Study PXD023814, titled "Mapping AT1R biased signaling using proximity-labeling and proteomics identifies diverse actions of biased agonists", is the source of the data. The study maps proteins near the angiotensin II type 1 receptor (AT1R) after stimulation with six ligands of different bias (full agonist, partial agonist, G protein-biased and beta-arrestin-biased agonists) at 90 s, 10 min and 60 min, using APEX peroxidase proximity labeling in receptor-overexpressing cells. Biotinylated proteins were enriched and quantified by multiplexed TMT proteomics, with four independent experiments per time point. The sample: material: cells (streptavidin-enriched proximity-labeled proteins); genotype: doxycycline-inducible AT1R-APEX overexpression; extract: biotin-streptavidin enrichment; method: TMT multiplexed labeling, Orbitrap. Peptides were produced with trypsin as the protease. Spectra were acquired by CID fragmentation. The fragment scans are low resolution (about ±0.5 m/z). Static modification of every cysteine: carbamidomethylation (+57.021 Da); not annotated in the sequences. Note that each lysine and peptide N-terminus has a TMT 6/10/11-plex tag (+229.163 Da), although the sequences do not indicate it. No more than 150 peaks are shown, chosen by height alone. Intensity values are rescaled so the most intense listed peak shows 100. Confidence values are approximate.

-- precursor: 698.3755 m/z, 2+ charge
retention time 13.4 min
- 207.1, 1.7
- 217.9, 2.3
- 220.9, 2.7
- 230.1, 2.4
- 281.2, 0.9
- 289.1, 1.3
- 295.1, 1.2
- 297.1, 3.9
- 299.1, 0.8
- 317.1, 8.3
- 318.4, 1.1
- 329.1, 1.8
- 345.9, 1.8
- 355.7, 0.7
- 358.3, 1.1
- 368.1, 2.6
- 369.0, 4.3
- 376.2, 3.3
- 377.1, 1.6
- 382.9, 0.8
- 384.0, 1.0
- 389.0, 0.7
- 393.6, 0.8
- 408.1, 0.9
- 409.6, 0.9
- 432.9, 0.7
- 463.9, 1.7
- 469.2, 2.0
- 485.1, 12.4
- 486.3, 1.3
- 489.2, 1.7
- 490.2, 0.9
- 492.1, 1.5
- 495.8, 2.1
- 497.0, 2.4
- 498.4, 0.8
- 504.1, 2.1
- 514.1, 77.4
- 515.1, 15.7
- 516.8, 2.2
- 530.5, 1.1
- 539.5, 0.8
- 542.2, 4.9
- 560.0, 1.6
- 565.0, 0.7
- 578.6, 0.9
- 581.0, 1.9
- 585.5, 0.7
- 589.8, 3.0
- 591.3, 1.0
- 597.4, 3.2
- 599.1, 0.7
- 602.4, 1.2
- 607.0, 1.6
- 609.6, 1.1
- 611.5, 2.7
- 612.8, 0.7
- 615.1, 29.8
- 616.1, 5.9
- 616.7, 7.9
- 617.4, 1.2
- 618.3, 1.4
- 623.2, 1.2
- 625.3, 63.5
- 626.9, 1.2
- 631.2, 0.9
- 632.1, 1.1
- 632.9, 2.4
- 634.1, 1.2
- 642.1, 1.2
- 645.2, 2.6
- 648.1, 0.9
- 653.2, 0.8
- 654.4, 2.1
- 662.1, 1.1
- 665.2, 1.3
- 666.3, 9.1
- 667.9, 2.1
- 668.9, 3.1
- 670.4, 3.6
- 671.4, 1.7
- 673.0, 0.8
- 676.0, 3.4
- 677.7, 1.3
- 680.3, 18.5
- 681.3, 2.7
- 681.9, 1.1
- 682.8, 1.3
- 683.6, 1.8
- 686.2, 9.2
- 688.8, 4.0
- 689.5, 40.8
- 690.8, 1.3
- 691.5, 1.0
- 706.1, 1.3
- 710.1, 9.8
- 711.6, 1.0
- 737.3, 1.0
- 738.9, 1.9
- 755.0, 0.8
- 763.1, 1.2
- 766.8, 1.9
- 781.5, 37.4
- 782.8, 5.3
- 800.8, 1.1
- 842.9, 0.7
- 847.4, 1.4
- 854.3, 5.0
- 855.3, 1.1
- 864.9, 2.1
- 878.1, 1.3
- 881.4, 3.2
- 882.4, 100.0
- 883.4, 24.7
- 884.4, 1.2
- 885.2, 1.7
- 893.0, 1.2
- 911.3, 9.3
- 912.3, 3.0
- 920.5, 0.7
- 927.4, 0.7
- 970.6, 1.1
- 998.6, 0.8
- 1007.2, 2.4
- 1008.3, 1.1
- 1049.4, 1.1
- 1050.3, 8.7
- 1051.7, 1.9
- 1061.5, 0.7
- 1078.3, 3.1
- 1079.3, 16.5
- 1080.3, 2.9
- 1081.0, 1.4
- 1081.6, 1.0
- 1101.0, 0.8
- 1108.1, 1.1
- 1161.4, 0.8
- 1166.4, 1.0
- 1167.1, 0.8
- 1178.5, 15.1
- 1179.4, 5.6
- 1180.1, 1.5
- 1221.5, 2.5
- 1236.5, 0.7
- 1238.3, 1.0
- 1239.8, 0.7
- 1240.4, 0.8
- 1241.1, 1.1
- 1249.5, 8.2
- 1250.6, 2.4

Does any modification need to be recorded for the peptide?
None to report.

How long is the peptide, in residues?
Peptide length = 13 residues.

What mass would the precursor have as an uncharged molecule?
Computed: 1394.736 Da. Method: (m/z − 1.00728) × 2.

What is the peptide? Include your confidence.
SPAGPAATPAQAQ, probability 99%

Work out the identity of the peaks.
y2 217.9, y5 514.1, y6 615.1, y7 686.2, y9 854.3, y10 911.3, y12 1079.3, b1 317.1, b3 485.1, b4 542.2, b6 710.1, b8 882.4, b11 1178.5, b12 1249.5, precursor-18^2 689.5, b3 13C 486.3, y5 13C 515.1, y6 13C 616.1, y9 13C 855.3, b8 13C 883.4, y10 13C 912.3, y12 13C 1080.3, b11 13C 1179.4, b12 13C 1250.6

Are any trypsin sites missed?
Missed cleavages: none.

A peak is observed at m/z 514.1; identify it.
The peak at m/z 514.1 comes from y5, that is, the last 5 residues (PAQAQ), charge 1+.

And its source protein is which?
Treacle protein (TCOF1, Q13428), residues 967 to 979.